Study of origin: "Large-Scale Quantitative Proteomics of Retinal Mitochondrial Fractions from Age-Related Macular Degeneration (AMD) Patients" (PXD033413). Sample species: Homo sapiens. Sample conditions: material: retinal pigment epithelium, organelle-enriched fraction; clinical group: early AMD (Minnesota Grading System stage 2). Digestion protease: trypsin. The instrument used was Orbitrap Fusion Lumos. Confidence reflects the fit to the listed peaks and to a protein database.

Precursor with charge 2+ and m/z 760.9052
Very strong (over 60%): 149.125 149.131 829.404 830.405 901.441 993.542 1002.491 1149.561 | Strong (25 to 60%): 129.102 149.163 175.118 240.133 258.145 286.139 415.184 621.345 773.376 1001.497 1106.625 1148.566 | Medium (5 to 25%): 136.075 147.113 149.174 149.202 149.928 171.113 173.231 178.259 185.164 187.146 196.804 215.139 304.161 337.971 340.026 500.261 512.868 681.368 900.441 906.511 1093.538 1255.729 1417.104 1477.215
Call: DGLELSTAITHVHK [confident]
Mods: none | Intensity explained: 22% | Cleavages seen: 6 of 13 | Protein: Multiple coagulation factor deficiency protein 2 (MCFD2, Q8NI22) | Residues: 89-102 | Organism: Homo sapiens | Stretches of unproven order: D1-L3, T7-I9, T10-H13
Fragment assignments:
y9: 993.54
a3: 258.15
b4: 415.18
y10: 1106.63
y1-18: 129.10
y5: 621.35
b3: 286.14
y8: 906.51
y1: 147.11